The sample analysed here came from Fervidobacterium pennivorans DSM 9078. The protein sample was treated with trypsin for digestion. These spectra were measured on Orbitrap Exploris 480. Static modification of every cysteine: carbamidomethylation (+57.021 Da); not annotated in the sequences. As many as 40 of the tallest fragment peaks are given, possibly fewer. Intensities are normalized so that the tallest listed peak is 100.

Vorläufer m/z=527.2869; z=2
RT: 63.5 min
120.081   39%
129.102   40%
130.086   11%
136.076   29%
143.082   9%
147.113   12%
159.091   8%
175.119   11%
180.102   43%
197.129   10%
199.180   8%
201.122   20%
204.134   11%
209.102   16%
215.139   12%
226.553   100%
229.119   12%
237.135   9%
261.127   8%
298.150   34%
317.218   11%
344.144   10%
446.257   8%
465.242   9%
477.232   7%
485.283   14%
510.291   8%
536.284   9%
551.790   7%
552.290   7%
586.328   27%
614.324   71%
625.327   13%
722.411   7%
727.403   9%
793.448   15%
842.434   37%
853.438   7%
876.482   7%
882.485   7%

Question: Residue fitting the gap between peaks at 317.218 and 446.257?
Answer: Difference 129.039, in line with glutamate (E) (residue mass 129.043).

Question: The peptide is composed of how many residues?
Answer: Length: 9 residues.

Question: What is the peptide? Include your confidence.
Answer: {"IM[+15.9949]AYIEIGK": 0.99}

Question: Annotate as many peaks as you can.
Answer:
129.102 → y1-H2O
130.086 → y1-NH3
136.076 → imm(Y)
147.113 → y1
197.129 → b2-CH4SO
204.134 → y2
261.127 → b2
317.218 → y3
446.257 → y4
722.411 → y6
793.448 → y7
876.482 → y8-CH4SO

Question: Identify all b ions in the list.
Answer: b2.